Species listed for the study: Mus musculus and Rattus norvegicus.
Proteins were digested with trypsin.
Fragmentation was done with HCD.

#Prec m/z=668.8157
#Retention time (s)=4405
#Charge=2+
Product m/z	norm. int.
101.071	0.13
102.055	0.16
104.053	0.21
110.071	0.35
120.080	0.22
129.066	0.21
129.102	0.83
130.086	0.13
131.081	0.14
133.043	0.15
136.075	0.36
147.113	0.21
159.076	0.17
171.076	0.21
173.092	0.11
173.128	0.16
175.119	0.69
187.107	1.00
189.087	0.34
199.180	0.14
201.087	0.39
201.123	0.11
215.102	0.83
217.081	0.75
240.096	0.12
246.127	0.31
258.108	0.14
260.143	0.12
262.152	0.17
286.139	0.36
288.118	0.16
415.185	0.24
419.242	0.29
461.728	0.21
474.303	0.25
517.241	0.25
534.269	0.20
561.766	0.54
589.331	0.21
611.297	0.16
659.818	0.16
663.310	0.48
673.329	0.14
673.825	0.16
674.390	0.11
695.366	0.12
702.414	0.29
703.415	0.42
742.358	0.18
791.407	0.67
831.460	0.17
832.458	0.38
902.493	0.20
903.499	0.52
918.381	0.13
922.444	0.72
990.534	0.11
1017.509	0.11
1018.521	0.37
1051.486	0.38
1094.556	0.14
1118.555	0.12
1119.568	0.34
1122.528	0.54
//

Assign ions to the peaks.
y1 +R	175.12
y3 +LM	419.24
y4 +D	534.27
y5 +E	663.31
y6 +K	791.41
y7 +M	922.44
y7++	461.73
y8 +E	1051.49
y9 +A	1122.53
y9++	561.77
y10++ +V	611.30
b2 +DV	215.10
b3 +A	286.14
b4 +E	415.19
b8	918.38
y4-NH3	517.24
a2	187.11
p-H2O++	659.82
internal-AE-CO	173.09
internal-AE	201.09
internal-MK	260.14
E immonium	102.06
M immonium	104.05

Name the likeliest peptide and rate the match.
DVAEMKEDLMR, high
Probably mixed in: TDTDAELDLVSR, charge 2, m/z 667.83; its peaks: b2 217.08, y2 262.15, y4 474.30, y5 589.33, y6 702.41, y7 831.46, y8 902.49, y9 1017.51, y10 1118.56